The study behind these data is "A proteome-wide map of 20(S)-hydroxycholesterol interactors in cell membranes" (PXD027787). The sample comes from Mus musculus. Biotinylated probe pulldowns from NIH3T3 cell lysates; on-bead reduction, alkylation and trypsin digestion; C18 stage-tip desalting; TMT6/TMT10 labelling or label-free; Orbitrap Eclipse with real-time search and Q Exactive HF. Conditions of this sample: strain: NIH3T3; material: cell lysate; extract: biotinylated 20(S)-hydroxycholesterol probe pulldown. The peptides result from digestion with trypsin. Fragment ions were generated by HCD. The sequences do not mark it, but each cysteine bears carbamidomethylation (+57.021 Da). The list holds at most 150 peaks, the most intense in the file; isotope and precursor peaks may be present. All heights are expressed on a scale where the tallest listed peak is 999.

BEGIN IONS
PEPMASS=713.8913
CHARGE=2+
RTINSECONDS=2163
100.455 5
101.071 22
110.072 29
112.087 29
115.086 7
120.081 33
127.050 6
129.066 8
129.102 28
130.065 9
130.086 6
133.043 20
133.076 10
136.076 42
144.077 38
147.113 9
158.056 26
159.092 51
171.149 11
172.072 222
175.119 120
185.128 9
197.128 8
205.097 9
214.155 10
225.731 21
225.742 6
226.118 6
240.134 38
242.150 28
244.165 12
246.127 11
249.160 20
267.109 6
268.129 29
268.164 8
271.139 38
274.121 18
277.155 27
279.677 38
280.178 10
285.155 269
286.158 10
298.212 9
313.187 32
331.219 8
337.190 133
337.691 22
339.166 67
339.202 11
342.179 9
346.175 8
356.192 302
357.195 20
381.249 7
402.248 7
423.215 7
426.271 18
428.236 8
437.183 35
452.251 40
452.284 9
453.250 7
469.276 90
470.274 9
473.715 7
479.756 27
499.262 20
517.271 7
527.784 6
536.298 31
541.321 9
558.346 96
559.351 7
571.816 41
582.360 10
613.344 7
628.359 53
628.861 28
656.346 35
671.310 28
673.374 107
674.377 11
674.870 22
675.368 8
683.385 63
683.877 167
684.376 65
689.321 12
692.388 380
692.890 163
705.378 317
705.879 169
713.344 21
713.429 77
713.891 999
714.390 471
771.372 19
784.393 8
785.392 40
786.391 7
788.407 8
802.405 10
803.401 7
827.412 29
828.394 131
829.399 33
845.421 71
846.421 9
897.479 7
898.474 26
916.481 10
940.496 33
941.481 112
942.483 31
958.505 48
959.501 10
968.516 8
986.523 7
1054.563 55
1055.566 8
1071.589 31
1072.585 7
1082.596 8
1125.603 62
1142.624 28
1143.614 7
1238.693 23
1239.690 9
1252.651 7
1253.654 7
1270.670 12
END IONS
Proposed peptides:
1. [Carbamyl]-QLALIGDDINRR, fairly confident, 90%
Calculated mass: 1425.7688 Da; Intensity explained: 68%; Bonds covered: 10 of 11; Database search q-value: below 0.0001; From protein: Bcl-2 homologous antagonist/killer (Bak1, O08734); Observed mass: 1425.768 Da; Residues whose order the peaks leave open: I9-N10
Assignments:
parent^2+ 713.891
parent^2+ isotope 714.390
parent-NH3^2+ 705.378
b(3) 356.192
b(2) 285.155
b(1) 172.072
parent-NH3^2+ isotope 705.879
y(7)-NH3 828.394
y(1) 175.119
y(8)-NH3 941.481
y(5) 673.374
y(4) 558.346
b(4) 469.276
y(7) 845.421
b(3)-NH3 339.166
y(10)-NH3 1125.603
y(9)-NH3 1054.563
y(11)^2+ 628.359
y(8) 958.505
y(10)^2+ 571.816
b(4)-NH3 452.251
a(1) 144.077
y(5)-NH3 656.346
y(8)-H2O 940.496
y(7)-NH3 isotope 829.399
y(9) 1071.589
y(8)-NH3 isotope 942.483
y(9)^2+ 536.298
b(2)-NH3 268.129
y(7)-H2O 827.412
imm(R-NH3) 112.087
y(10) 1142.624
y(11)^2+ isotope 628.861
y(8)^2+ 479.756
y(11)-NH3 1238.693
imm(Q) 101.071
internal DINR 499.262
b(3) isotope 357.195
y(6)-NH3 771.372
y(5) isotope 674.377
y(8) isotope 959.501
b(5) 582.360
b(2) isotope 286.158
internal LAL 298.212
internal LA 185.128
y(7) isotope 846.421
y(4)-NH3 541.321
y(11)-NH3 isotope 1239.690
y(3)-NH3 428.236
y(6) 788.407
y(2) 331.219
y(9)-NH3 isotope 1055.566
y(7)^2+ 423.215
y(9) isotope 1072.585
y(4) isotope 559.351
y(9)-NH3^2+ 527.784